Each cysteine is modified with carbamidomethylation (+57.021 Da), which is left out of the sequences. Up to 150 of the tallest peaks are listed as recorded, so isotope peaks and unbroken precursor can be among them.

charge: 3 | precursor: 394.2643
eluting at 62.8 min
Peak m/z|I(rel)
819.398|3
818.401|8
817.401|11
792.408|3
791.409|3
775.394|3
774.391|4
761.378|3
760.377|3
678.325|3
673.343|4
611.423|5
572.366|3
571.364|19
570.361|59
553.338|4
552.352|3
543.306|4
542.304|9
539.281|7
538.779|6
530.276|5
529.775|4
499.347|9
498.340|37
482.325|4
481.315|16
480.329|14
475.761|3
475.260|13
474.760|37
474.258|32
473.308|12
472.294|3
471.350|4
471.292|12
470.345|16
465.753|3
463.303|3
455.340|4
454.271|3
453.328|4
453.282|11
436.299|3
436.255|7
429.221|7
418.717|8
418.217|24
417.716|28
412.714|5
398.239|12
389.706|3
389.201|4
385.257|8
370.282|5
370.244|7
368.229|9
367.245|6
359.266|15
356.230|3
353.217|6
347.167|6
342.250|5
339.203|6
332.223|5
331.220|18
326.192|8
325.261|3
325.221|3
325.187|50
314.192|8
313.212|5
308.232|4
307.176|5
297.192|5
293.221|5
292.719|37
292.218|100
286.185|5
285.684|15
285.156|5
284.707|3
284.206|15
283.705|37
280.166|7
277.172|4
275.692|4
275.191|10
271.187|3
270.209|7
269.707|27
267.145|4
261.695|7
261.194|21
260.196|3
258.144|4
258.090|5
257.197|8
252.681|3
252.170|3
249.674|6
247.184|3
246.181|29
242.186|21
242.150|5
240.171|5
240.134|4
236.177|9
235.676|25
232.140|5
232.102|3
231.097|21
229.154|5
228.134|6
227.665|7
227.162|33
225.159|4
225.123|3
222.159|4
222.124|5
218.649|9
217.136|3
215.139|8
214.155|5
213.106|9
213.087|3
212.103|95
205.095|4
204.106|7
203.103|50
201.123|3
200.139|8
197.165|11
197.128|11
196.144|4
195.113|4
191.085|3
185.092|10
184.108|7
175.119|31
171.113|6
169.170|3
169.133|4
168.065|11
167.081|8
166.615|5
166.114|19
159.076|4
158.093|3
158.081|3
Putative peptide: ILAKSGLPIIR - high, 90%
Modifications: none
Calculated monoisotopic mass: 1179.7703 Da
Error: +0.6 ppm
Explained intensity: 15%
Cleavages seen: 3 of 10
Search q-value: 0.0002
From protein: Succinate--CoA ligase [ADP-forming] subunit beta (sucC, Q5LT46)
Location: 360-370
Observed mass: 1179.771 Da
Order taken from the database: I1-G6, P8-I10
Labelled peaks: b6 (570.361), y4 (498.340), y1 (175.119), b6 13C (571.364), y4-17 (481.315), b6^2 (285.684), y4-18 (480.329), y4 13C (499.347), y4^2 (249.674), b6^2 13C (286.185), y5 (611.423), b6-17^2 (277.172), b6-17 (553.338), b6 13C2 (572.366), y1-17 (158.093), b6-18 (552.352)

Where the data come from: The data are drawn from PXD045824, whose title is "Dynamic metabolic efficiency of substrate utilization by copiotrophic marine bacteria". The study's record names Alteromonas macleodii and Ruegeria pomeroyi DSS-3. Recorded for this sample: strain: DSS-3; material: cells; medium: glucose + acetate. Peptides were produced with trypsin as the protease. Source instrument: Orbitrap Fusion.